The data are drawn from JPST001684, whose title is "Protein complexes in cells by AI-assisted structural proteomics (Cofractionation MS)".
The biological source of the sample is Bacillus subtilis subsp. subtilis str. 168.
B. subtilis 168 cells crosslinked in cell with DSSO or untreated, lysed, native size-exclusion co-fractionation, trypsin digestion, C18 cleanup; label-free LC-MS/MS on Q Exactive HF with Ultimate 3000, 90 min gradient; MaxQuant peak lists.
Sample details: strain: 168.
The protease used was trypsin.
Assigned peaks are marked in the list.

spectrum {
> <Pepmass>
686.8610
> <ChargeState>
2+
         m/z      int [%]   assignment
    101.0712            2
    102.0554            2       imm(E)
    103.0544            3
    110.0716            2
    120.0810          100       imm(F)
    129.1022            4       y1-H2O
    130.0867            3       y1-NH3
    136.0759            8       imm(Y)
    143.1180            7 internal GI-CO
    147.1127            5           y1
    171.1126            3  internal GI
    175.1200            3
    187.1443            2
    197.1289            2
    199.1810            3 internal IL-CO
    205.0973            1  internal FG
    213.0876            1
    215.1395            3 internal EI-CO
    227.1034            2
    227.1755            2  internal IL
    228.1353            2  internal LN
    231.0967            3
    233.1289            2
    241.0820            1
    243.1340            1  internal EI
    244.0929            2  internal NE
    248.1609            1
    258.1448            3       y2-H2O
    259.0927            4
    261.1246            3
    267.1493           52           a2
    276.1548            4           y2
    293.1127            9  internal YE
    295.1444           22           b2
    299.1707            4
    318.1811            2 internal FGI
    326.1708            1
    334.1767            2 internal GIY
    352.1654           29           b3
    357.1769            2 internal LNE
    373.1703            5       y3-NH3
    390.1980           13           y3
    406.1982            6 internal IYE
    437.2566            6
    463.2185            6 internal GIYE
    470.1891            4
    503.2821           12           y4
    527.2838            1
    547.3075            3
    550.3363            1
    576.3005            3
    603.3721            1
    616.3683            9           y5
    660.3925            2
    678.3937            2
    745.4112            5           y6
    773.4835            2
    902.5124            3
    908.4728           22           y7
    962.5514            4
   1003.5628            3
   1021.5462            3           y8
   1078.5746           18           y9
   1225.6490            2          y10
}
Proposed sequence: FFGIYEILNEK 99%
Mods: none | Error: -0.0 ppm | Intensity explained: 84% | Bonds covered: 10 of 10 | Species: Bacillus subtilis | Order not shown by the fragments: none